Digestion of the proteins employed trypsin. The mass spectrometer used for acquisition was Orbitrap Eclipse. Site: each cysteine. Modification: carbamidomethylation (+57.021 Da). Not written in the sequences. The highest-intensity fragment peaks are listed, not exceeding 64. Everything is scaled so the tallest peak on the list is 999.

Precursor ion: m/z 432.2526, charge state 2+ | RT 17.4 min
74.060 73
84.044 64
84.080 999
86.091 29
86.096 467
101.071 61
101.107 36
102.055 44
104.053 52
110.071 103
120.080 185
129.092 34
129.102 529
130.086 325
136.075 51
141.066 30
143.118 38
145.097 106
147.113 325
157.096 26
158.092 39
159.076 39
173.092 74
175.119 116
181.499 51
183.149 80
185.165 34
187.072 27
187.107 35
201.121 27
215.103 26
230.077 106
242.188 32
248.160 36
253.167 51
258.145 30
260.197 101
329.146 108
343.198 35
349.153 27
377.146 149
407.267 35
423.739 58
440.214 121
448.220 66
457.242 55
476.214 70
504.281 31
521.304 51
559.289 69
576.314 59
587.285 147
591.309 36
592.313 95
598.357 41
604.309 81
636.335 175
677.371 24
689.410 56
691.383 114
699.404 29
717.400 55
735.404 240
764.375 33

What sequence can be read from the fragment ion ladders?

The neutral mass is 862.491 Da for the 2+ precursor at m/z 432.2526.

Reading from the C-terminal end, the y series starts at water plus a proton (19.018):
y1 147.113: +128.095 = K
y2 260.197: +113.084 = L/I
y3 407.267: +147.070 = F
y4 521.304: +114.037 = N
y5 636.335: +115.031 = D
y6 735.404: +99.069 = V
Interval from the last y ion to the full peptide (MH+): 128.09 = K

b series (read from the N-terminus; start 1.007, a proton):
b? 343.198: +342.191 = a gap, perhaps R + W
b? 457.242: +114.044 = N
b? 604.309: +147.067 = F
b? 717.400: +113.091 = L/I
Step from the last b ion to MH+ less water: 128.09 = K

Match: KVDNFIK, calculated mass 862.491 Da. The ladders do not distinguish L from I.

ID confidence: high
Peaks accounted for: K-17 immonium 84.080; L/I immonium 86.096; a1 101.107; F immonium 120.080; y1-18 129.102; y1-17 130.086; y1 147.113; y2-18 242.188; y2 260.197; int(VDN) 329.146; b3 343.198; int(DNF) 377.146; y3 407.267; prec-17^2 423.739; b4-17 440.214; b4 457.242; int(VDNF) 476.214; y4-17 504.281; y4 521.304; a5 576.314; b5-17 587.285; b5 604.309; y5 636.335; b6 717.400; y6 735.404